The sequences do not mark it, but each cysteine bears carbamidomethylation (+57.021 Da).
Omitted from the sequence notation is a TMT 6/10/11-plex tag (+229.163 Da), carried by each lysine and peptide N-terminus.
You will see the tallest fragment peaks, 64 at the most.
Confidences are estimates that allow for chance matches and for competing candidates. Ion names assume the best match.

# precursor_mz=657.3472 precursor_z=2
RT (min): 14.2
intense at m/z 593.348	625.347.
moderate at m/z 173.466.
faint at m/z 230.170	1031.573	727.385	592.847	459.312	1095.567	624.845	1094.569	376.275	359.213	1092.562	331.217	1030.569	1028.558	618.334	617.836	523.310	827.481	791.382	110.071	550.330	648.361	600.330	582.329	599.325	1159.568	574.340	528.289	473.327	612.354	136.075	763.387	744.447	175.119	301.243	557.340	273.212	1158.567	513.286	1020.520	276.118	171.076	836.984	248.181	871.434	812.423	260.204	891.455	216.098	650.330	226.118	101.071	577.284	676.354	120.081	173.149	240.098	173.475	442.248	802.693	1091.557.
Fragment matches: {"intact tag": 230.17, "a1+": 331.22, "b1+": 359.21, "y1+": 376.28, "b2-CH4SO+": 442.25, "y2-CH4SO+": 459.31, "b3-CH4SO+": 513.29, "y2+": 523.31, "y3-CH4SO+": 574.34, "b3+": 577.28, "b4-CH4SO+": 612.35, "p-CH4SO++": 625.35, "a4+": 648.36, "b4+": 676.35, "b5-CH4SO+": 727.39, "y5-CH4SO+": 744.45, "a5+": 763.39, "b5+": 791.38}
Sequence: EM(ox)AVDM(ox)K
Estimated confidence: 90%
Other candidates: none
PTMs: oxidation on M2 and oxidation on M6
Molecular formula: C49[13C]8H98N10[15N]2O18S2
Monoisotopic mass: 1312.6773 Da
Intensity explained: 37%
Bonds covered: 5 of 6
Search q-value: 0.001
Protein match: Putative woronin body protein (CTHT_0014000, G0S1L2)
Location: 514-520
Protein's organism: Chaetomium thermophilum
Precursor neutral mass: 1312.680 Da
Residues whose order the peaks leave open: M2-A3

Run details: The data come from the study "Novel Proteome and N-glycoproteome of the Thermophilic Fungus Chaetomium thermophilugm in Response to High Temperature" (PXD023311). Sample species: Thermochaetoides thermophila. Recorded for this sample: strain: CGMCC 3.17990; material: mycelium; medium: CCM medium; time: 3 days growth; temperature: 30, 50 and 55 °C mixed in one TMT set; fraction: 3. Protease: trypsin. Which instrument and fragmentation? Q Exactive Plus and HCD.